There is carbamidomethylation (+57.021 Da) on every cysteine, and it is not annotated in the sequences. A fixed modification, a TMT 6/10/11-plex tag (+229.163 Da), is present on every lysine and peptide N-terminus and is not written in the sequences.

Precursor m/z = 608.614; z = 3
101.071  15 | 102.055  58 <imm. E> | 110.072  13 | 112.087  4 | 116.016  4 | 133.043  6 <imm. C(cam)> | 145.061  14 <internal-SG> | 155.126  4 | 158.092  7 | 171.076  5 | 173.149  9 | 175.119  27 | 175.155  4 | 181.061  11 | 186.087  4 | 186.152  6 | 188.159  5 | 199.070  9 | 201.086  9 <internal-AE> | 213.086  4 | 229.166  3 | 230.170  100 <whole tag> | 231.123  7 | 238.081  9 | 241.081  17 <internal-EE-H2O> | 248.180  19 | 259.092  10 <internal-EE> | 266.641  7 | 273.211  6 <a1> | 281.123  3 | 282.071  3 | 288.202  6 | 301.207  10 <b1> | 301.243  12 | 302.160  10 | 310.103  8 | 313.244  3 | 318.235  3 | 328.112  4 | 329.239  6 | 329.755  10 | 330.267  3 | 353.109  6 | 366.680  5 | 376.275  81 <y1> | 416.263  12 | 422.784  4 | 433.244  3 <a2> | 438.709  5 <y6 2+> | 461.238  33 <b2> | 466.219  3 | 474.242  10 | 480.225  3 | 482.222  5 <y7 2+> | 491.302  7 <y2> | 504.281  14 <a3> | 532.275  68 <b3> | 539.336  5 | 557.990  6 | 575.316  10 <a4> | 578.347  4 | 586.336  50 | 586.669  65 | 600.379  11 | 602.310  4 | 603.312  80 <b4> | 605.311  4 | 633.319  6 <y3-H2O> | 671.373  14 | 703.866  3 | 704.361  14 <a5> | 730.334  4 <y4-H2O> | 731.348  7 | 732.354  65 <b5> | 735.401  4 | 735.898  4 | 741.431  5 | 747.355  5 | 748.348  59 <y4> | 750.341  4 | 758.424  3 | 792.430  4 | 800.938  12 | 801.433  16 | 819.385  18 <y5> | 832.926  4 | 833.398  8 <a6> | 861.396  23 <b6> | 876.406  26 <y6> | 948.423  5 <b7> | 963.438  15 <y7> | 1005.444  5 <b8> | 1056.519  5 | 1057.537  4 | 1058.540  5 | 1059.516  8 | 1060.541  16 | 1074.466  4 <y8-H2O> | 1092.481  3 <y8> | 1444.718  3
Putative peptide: ACAAEESGAN[-17.0265]CDK
Estimated probability: 75%
Other contenders: none of these, probability 25%
Neutral mass: 1822.820 Da

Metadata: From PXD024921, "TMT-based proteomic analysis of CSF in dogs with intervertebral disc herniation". Organism of origin: Canis lupus familiaris. Sample conditions: material: cerebrospinal fluid; multiplexed groups: intervertebral disc herniation and healthy control, with pooled internal standard. enzyme=trypsin. The mass spectrometer was Q Exactive Plus.